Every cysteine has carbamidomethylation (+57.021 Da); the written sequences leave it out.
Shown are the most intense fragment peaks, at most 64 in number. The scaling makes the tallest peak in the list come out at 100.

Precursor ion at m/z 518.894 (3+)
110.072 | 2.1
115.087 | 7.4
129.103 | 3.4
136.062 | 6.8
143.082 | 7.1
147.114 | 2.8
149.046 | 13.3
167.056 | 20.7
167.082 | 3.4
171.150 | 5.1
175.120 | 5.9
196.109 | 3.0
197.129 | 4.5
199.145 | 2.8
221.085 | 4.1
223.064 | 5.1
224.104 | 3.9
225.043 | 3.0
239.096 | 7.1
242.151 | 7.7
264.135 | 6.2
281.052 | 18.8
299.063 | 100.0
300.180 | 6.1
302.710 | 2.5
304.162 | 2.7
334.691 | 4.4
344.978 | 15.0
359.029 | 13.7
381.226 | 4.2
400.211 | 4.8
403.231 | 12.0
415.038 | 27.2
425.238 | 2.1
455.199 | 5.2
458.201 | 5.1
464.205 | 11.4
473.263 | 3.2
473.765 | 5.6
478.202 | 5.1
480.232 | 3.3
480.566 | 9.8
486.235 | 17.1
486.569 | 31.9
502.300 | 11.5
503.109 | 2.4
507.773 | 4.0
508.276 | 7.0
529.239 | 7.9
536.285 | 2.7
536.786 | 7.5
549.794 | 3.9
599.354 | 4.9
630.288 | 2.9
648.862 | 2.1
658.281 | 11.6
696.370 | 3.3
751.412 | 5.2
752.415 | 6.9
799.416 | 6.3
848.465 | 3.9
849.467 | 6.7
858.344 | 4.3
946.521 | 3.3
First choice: GRDEAEMS(+79.97)PVVER
How sure: 99%
Modifications: phosphorylation on S8
Molecular formula: C59H100N19O26PS
Explained intensity: 21%
Bonds covered: 8 of 12
Protein: Paralemmin-3 (PALM3, A6NDB9)
Residues: 413-425
Measured neutral mass: 1553.660 Da
Peak annotations: y1 at 175.12; y5++ at 300.18; y2 at 304.16; y6-H3PO4++ at 334.69; y7-H3PO4++ at 400.21; y3 at 403.23; internal PVVE at 425.24; b4 at 458.20; b9-H3PO4++ at 478.20; p-H3PO4+++ at 486.24; y4 at 502.30; b5 at 529.24; y5 at 599.35; a6 at 630.29; b6 at 658.28; y7-H3PO4 at 799.42; b8-H3PO4 at 858.34

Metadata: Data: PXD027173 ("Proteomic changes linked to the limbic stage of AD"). The sample originates from Homo sapiens. Sample conditions: material: brain tissue, perirhinal cortex; clinical group: Alzheimer's disease (Braak stage III-IV); extract: Fe(III)-IMAC phosphopeptide enrichment. Digestion: trypsin. Acquisition: HCD on Q Exactive HF.